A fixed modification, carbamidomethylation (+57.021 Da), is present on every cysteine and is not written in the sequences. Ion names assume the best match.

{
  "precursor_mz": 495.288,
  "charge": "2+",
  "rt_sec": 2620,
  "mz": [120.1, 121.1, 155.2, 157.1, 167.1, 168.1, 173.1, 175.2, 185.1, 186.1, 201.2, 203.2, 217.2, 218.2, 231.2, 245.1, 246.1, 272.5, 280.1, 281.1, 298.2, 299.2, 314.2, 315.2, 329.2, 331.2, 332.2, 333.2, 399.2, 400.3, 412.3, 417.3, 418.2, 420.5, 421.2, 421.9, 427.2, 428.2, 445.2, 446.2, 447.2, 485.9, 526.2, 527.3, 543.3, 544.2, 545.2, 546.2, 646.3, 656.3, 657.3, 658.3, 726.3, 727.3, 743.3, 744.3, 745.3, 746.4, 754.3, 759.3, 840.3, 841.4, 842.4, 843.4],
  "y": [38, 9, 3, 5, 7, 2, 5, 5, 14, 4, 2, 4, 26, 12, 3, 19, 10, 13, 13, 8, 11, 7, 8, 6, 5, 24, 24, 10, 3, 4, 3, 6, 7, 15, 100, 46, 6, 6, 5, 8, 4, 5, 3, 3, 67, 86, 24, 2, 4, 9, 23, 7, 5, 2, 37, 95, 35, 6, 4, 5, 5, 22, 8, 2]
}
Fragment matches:
185.1	y1
332.2	y2
445.2	y3
657.3	y5
329.2	y5^2
333.2	b2
658.3	b5
167.1	y1-H2O
314.2	y2-H2O
427.2	y3-H2O
428.2	y3-NH3
543.3	y4-NH3
412.3	b3-H2O
120.1	F immonium
Candidate: R(+10)R(+10)PDLFR(+10) (90%)
Mods: a heavy SILAC label on R1, a heavy SILAC label on R2 and a heavy SILAC label on R7; Cleavages seen: 4 of 6; Residues whose order the peaks leave open: P3-D4

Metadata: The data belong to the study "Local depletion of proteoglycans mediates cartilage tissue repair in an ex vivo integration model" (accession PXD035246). The sample was obtained from Sus scrofa domesticus. Experimental condition: material: articular cartilage explant; medium: SILAC DMEM with 10% dialyzed FBS, heavy arginine and lysine. Digestion was done with trypsin. These are HCD spectra acquired on Orbitrap Fusion Lumos. Fragment tolerance: 0.5 m/z.